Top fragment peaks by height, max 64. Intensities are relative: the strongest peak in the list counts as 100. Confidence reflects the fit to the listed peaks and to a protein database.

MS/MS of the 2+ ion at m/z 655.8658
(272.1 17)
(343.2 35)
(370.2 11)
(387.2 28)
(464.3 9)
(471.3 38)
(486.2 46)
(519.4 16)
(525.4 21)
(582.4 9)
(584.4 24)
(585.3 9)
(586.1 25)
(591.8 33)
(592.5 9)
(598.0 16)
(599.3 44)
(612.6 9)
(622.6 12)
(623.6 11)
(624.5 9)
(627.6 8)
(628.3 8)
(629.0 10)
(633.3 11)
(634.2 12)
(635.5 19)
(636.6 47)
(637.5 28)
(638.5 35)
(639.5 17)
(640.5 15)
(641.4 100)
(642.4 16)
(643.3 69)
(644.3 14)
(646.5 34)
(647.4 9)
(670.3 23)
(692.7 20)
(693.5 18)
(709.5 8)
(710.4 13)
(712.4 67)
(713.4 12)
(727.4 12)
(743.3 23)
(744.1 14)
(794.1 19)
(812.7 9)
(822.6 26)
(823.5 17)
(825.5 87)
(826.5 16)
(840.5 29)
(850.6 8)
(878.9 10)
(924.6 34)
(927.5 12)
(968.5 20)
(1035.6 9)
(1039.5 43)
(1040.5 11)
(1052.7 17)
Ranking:
- [+57.0215]-SNQVLAGLQAPR, leaning
Precursor neutral mass: 1309.717 Da
Annotation: y2 (272.1), y3 (343.2), b3-NH3 (370.2), b3 (387.2), y4 (471.3), b4 (486.2), b5-NH3 (582.4), y5 (584.4), y5 iso1 (585.3), b5 (599.3), y6 (641.4), y6 iso1 (642.4), precursor-H2O^2 (646.5), b6 (670.3), y7 (712.4), y7 iso1 (713.4), b7 (727.4), y8 (825.5), y8 iso1 (826.5), b8 (840.5), y9 (924.6), b9 (968.5), y10-NH3 (1035.6), b10 (1039.5), b10 iso1 (1040.5), y10 (1052.7)

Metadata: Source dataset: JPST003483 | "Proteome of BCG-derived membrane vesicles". This sample is of Mycobacterium tuberculosis variant bovis BCG origin. Recorded for this sample: strain: BCG; material: membrane vesicles; extract: SDS-PAGE in-gel tryptic digest. The protein sample was treated with trypsin for digestion. The mass spectrometer was LTQ Orbitrap Velos Pro. Expect fragment mass errors of up to 0.5 m/z.